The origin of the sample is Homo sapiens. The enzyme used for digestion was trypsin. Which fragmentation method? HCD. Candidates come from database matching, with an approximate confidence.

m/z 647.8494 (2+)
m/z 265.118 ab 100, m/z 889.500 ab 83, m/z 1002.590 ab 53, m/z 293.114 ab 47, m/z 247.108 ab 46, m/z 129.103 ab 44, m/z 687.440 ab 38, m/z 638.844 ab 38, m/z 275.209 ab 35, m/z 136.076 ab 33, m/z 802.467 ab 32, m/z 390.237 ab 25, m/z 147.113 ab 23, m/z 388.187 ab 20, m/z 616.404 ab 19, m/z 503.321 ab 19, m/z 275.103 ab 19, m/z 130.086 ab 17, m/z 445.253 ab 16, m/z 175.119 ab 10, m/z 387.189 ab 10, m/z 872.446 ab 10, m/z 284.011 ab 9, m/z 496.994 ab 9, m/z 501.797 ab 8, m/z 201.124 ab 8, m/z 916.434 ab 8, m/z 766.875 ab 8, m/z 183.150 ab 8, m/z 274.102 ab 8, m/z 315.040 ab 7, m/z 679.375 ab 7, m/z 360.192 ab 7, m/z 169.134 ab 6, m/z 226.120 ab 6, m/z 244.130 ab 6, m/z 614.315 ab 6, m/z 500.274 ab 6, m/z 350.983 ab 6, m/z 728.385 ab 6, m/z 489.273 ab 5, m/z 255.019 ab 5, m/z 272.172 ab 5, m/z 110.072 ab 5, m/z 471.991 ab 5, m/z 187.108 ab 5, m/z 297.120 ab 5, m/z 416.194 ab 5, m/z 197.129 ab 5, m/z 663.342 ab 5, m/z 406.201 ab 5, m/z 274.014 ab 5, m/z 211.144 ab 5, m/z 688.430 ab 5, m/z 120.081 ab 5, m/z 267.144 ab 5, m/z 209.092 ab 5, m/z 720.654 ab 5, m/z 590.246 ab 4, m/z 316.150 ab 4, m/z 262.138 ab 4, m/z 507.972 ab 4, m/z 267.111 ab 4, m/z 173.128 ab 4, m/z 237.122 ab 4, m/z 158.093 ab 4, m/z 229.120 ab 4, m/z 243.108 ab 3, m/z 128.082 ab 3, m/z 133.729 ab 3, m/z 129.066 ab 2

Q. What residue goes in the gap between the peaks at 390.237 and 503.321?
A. The gap equals 113.084 and corresponds to leucine or isoleucine (L/I), which has a residue mass of 113.084.

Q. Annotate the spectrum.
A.
265.118 a2+
889.500 y8+
1002.590 y9+
293.114 b2+
129.103 y1-H2O+
687.440 y6+
638.844 prec-H2O++
275.209 y2+
136.076 Y immonium
802.467 y7+
390.237 y3+
147.113 y1+
388.187 b3-H2O+
616.404 y5+
503.321 y4+
275.103 b2-H2O+
130.086 y1-NH3+
445.253 y8++
387.189 internal LSDA
501.797 y9++
201.124 internal LS
274.102 internal SDA
244.130 internal DK
406.201 b3+
590.246 b5-H2O+
316.150 internal LSD
173.128 internal LS-CO
229.120 internal LD

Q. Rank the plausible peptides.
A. EYLSDALLDKK (99%)

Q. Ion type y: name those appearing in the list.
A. y1, y2, y3, y4, y5, y6, y7, y8 and y9.